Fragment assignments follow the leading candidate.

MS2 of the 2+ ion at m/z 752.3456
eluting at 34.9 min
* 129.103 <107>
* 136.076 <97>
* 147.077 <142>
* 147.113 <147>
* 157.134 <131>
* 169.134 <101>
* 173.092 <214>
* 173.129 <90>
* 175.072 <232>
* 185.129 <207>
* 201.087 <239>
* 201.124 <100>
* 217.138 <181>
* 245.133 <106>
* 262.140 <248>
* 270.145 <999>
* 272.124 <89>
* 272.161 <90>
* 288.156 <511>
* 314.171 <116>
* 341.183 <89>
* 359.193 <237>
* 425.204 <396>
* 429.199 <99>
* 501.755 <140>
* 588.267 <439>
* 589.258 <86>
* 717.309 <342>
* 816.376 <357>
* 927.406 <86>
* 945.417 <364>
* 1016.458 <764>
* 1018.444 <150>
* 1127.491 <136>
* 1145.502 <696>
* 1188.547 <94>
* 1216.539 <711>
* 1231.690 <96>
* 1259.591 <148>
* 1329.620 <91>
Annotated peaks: 147.11 y1 +K | 262.14 y2 +D | 425.20 y3 +Y | 588.27 y4 +Y | 717.31 y5 +E | 816.38 y6 +V | 945.42 y7 +E | 1016.46 y8 +A | 1145.50 y9 +E | 1216.54 y10 +A | 1329.62 y11 +L | 175.07 b2 +SS | 288.16 b3 +L | 359.19 b4 +A | 129.10 y1-H2O | 927.41 y7-H2O | 1127.49 y9-H2O | 270.15 b3-H2O | 341.18 b4-H2O | 147.08 a2 | 157.13 int(LA-CO) | 173.09 int(AE-CO) | 173.13 int(SL-CO) | 185.13 int(LA) | 201.09 int(AE) | 201.12 int(SL) | 272.12 int(AEA) | 272.16 int(SLA) | 314.17 int(LAE) | 429.20 int(EAEV) | 136.08 imm Y
Proposed sequence: SSLAEAEVEYYDK [very strong, 99%]
PTMs: none; Formula: C66H98N14O26; Calculated mass: 1502.6777 Da; Precursor error: -0.7 ppm; Intensity explained: 89%; Protein match: Isoleucine--tRNA ligase (ileS, Q7N8X2); Protein positions: 193-205; Precursor neutral mass: 1502.677 Da; Order taken from the database: none

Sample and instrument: The biological source of the sample is Photorhabdus laumondii. Digestion of the proteins employed trypsin. Spectrometer: Q Exactive.